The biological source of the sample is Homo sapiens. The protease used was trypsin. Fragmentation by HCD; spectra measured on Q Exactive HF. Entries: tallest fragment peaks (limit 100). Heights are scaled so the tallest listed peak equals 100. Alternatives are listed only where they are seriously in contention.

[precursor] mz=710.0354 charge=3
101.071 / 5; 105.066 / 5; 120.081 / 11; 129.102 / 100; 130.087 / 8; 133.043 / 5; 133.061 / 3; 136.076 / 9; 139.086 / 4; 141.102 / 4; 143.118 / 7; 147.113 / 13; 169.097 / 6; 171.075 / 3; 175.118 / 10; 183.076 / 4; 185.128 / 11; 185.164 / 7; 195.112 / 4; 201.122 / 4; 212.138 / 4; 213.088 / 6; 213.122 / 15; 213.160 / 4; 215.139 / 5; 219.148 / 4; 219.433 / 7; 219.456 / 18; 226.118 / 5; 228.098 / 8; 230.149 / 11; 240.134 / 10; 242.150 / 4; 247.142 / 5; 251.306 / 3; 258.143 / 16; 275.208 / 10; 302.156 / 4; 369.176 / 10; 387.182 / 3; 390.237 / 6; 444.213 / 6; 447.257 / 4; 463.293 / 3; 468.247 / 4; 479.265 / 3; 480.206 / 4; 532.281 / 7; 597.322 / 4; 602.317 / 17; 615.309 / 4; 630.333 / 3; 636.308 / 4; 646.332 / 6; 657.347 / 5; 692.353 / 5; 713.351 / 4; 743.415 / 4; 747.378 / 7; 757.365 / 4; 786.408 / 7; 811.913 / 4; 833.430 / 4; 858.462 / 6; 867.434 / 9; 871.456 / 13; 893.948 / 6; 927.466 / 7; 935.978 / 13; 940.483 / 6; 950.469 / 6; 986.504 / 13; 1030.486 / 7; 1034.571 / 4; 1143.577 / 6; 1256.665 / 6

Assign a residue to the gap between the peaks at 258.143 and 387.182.
Here the gap is 129.039, a match for glutamate (E) with its residue mass of 129.043.

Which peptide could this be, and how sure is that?
(cam)-VTEGLTDVILYHQPDDKK (prob. 85%)

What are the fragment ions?
101.071 immonium Q | 129.102 a_1+ | 130.087 y_1-NH3+ | 136.076 immonium Y | 147.113 y_1+ | 185.164 internal-VI-CO | 213.088 internal-PD | 213.160 internal-VI | 215.139 internal-LT | 226.118 internal-QP | 230.149 a_2+ | 240.134 b_2-H2O+ | 258.143 b_2+ | 275.208 y_2+ | 369.176 b_3-H2O+ | 387.182 b_3+ | 390.237 y_3+ | 444.213 b_4+ | 602.317 y_5+ | 713.351 y_6-NH3+ | 786.408 y_13++ | 867.434 y_7+ | 871.456 y_15++ | 927.466 b_16++ | 935.978 y_16++ | 986.504 y_17++ | 1030.486 y_8+ | 1143.577 y_9+ | 1256.665 y_10+

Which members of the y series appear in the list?
y1, y2, y3, y5, y7, y8, y9, y10, y13, y15, y16 and y17.